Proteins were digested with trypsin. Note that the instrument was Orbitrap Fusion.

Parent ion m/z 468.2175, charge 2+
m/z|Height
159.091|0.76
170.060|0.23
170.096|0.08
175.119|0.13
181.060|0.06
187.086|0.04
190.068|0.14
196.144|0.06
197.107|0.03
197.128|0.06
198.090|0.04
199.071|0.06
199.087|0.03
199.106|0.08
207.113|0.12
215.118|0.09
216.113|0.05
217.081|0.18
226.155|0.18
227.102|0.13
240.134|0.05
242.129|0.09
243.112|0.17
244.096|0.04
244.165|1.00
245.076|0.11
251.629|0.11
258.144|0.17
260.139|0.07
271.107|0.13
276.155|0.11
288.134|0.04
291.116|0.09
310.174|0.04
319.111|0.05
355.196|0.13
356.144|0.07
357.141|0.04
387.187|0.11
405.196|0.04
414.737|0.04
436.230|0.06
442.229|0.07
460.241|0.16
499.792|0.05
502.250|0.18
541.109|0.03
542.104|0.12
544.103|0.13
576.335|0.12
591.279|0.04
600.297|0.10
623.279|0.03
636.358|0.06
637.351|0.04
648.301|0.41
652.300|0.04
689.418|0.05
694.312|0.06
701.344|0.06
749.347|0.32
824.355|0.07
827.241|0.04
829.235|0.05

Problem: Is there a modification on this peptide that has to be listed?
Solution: No modification to report.

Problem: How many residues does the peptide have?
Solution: Length: 8 residues.

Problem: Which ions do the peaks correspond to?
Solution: y(2)+ +PK at 244.165; y(4)+ +SE at 460.241; y(5)+ +M at 591.279; y(6)+ +G at 648.301; y(7)+ +T at 749.347; b(2)+ +WT at 288.134; y(2)-H2O+ at 226.155; y(3)-H2O+ at 355.196; y(4)-H2O+ at 442.229; a(2)+ at 260.139; W immonium at 159.091

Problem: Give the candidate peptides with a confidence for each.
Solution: WTGMSEPK, probability 99%

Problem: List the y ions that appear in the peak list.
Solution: y2, y4, y5, y6 and y7.

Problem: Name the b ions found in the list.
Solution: b2.